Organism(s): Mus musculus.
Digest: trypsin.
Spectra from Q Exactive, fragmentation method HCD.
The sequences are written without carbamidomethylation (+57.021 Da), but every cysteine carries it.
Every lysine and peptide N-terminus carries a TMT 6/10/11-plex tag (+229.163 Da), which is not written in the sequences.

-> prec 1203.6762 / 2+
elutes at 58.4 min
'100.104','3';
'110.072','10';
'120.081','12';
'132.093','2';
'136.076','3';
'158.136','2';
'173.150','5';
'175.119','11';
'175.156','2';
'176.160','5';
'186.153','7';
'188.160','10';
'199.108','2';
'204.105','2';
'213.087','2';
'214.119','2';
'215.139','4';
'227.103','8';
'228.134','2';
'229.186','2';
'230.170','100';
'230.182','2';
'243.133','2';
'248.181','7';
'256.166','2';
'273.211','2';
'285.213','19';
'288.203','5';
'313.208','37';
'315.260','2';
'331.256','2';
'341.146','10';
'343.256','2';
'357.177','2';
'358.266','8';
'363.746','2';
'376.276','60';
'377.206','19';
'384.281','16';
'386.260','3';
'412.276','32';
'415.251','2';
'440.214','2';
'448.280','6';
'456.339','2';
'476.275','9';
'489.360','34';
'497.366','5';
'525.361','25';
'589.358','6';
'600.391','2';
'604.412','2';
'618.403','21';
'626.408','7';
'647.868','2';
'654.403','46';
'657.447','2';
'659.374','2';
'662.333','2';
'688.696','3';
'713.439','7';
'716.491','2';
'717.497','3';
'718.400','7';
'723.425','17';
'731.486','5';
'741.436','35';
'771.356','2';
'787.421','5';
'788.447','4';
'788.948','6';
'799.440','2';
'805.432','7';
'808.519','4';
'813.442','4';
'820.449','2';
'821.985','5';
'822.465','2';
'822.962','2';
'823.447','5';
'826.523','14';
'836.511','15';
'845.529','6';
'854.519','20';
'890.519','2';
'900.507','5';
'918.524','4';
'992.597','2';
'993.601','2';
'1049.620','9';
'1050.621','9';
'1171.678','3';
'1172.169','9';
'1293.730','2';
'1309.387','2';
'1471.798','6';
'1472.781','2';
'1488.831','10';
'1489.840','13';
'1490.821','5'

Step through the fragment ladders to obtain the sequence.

A precursor at m/z 1203.6762 with charge 2+ means a neutral mass of 2405.338 Da.

The y series goes from the C-terminus, and its starting value is water plus a proton (19.018):
y1 376.276: +357.258 = K(+229.16)
y2 489.360: +113.084 = L/I
y3 618.403: +129.043 = E
y4 731.486: +113.083 = L/I
y5 845.529: +114.043 = N
y6 992.597: +147.068 = F
y7 1049.620: +57.023 = G
y? 1488.831: +439.211 = a gap, left open
Subtracting the last y ion from MH+: 917.51 = a gap, left open

Beginning at a proton (1.007), read the b ions from the N-terminus:
b1 377.206: +376.199 = M(+15.99) with the terminal +229.16
b2 476.275: +99.069 = V
b3 589.358: +113.083 = L/I
b4 718.400: +129.042 = E
b5 805.432: +87.032 = S
b6 918.524: +113.092 = L/I

Result: M[+15.9949]VLESL[439.211]GFNLELK, incomplete where a mass is shown. Any L could be I.

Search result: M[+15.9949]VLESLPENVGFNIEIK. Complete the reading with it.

PENV weighs 439.207, for the gap of 439.211.
Total: 2405.328 Da calculated, 2405.338 Da from the precursor.

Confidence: 99%
Assignments: 120.081 Imm-F, 230.170 cleaved tag, 341.146 internal PEN, 357.177 internal NIE, 358.266 y1-H2O, 376.276 y1, 377.206 b1, 412.276 b2-CH4SO, 440.214 internal PENV, 448.280 a2, 476.275 b2, 489.360 y2, 525.361 b3-CH4SO, 589.358 b3, 600.391 y3-H2O, 618.403 y3, 654.403 b4-CH4SO, 718.400 b4, 731.486 y4, 741.436 b5-CH4SO, 787.421 b5-H2O, 805.432 b5, 845.529 y5, 854.519 b6-CH4SO, 890.519 a6, 900.507 b6-H2O, 918.524 b6, 992.597 y6, 1049.620 y7, 1050.621 y7 iso1, 1171.678 parent-CH4SO++, 1293.730 b10-CH4SO, 1471.798 y11-NH3, 1488.831 y11, 1489.840 y11 iso1